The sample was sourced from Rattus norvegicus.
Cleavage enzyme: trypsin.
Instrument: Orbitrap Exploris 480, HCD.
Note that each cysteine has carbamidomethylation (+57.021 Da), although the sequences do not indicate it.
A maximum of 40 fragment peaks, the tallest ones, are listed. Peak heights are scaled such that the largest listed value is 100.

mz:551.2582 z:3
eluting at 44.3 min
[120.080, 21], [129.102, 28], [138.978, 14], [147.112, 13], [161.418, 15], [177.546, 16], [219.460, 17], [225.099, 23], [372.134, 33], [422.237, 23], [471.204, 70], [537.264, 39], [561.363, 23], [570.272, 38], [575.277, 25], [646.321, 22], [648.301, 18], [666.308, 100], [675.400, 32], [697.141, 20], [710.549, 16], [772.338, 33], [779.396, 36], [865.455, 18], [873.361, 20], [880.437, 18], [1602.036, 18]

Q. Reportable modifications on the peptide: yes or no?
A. Yes, namely oxidation on M3.

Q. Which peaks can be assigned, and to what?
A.
y1 147.112
y3 422.237
y4 537.264
y5 666.308
y6 779.396
y7 880.437
b2 225.099
b3 372.134
b4 471.204
b5 570.272
b7 772.338
b8 873.361
y1-H2O 129.102
y5-H2O 648.301
immonium F 120.080

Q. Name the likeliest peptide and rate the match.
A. {"SHM(ox)VVSDTLEDFQK": 0.99}